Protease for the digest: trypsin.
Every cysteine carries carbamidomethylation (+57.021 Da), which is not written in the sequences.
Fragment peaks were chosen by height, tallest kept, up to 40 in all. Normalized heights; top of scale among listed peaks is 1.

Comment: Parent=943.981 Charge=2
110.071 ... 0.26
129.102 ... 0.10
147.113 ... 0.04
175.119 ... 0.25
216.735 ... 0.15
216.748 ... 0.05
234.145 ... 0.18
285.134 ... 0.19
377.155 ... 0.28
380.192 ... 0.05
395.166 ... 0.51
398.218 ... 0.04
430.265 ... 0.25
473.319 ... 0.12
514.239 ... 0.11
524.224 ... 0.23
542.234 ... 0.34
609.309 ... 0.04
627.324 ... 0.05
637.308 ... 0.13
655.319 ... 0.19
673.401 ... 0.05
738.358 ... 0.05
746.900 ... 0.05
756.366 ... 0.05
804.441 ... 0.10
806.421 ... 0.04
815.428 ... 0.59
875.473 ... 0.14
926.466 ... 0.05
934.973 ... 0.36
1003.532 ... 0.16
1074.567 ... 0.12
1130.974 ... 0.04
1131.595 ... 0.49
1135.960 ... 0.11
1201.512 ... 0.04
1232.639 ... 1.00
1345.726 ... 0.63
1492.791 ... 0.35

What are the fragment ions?
175.119 y(1) | 473.319 y(4) | 673.401 y(6) | 804.441 y(7) | 875.473 y(8) | 1003.532 y(9) | 1074.567 y(10) | 1131.595 y(11) | 1232.639 y(12) | 1345.726 y(13) | 1492.791 y(14) | 746.900 y(14)^2 | 815.428 y(15)^2 | 395.166 b(3) | 542.234 b(4) | 655.319 b(5) | 756.366 b(6) | 806.421 y(15)-H2O^2 | 377.155 b(3)-H2O | 524.224 b(4)-H2O | 637.308 b(5)-H2O | 738.358 b(6)-H2O | 514.239 a(4) | 627.324 a(5) | 934.973 parent-H2O^2 | 285.134 int. HF | 398.218 int. HFI | 110.071 H immonium

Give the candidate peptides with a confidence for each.
#1 EQHFITGAQAMAEAVKR: firm, 99%

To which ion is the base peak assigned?
The ion y(12) gives the peak at m/z 1232.639; it corresponds to the last 12 residues (TGAQAMAEAVKR), charge 1+.

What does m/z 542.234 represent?
mz=542.234; ion=b(4); description=the first 4 residues (EQHF), charge 1+

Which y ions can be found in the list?
y1, y4, y6, y7, y8, y9, y10, y11, y12, y13, y14 and y15.

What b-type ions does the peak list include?
b3, b4, b5 and b6.